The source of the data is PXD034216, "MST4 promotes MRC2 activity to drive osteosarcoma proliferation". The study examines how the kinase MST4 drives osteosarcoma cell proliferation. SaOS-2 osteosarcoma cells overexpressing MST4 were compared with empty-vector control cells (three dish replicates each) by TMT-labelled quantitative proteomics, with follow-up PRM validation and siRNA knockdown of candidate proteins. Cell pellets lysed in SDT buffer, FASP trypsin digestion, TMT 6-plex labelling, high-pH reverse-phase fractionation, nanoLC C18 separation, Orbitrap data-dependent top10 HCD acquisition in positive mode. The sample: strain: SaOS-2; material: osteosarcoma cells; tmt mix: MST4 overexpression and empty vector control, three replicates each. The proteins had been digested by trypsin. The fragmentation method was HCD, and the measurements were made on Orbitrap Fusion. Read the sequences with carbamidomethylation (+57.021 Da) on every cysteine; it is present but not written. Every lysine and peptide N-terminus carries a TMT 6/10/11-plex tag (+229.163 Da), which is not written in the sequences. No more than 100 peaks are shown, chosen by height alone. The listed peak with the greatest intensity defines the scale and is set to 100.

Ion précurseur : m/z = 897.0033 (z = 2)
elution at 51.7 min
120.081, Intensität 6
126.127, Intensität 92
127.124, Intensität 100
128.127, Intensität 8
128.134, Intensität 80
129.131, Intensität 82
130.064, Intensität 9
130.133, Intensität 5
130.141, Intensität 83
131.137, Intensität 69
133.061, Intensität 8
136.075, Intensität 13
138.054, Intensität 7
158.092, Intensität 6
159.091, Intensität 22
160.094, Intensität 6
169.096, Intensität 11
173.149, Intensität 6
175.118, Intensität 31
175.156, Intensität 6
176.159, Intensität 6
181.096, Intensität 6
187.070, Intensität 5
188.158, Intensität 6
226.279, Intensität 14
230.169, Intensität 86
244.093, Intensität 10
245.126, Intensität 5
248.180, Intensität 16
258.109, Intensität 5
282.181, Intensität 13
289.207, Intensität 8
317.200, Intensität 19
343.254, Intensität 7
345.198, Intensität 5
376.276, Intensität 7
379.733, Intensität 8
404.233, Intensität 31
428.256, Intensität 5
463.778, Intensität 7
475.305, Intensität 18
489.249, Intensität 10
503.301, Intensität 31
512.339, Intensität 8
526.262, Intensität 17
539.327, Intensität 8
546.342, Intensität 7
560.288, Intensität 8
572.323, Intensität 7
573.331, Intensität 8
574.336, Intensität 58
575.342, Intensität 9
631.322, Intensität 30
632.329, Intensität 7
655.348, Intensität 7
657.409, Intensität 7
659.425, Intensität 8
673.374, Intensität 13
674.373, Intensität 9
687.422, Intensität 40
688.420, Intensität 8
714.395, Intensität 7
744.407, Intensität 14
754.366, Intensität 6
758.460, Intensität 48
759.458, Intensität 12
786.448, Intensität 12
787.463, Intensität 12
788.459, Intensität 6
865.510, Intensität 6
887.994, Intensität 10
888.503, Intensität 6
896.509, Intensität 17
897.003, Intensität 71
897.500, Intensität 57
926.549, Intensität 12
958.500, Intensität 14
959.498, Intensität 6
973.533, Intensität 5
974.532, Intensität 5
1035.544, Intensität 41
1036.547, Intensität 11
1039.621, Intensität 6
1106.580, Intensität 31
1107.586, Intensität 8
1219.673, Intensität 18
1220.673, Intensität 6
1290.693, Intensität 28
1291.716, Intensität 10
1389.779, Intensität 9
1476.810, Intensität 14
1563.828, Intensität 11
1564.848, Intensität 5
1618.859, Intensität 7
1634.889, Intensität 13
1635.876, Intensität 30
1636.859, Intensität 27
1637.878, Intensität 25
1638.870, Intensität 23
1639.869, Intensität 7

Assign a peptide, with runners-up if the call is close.
SSVALAPALVETYSR (confidence 0.99)

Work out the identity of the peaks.
reporter 126.127
reporter 127.124
reporter 128.127
reporter 128.134
reporter 129.131
reporter 130.133
reporter 130.141
reporter 131.137
imm. Y 136.075
y1-NH3 158.092
internal-AP 169.096
y1 175.118
intact tag 230.169
y2-NH3 245.126
internal-LAP 282.181
a1 289.207
b1 317.200
b2 404.233
a3 475.305
b3 503.301
y4 526.262
a4 546.342
b4 574.336
b4 isotope 575.342
a5 659.425
b5 687.422
b5 isotope 688.420
y6 754.366
b6 758.460
b6 isotope 759.458
precursor-H2O++ 887.994
precursor-H2O++ isotope 888.503
precursor++ 897.003
precursor++ isotope 897.500
b8 926.549
y9 1035.544
y9 isotope 1036.547
b9 1039.621
y10 1106.580
y10 isotope 1107.586
y11 1219.673
y11 isotope 1220.673
y12 1290.693
y13 1389.779
y14 1476.810
b14 1618.859

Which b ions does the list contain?
b1, b2, b3, b4, b5, b6, b8, b9 and b14.

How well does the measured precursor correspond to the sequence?
Calc. m/z 897.0040, error -0.7 ppm.

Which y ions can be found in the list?
y1, y4, y6, y9, y10, y11, y12, y13 and y14.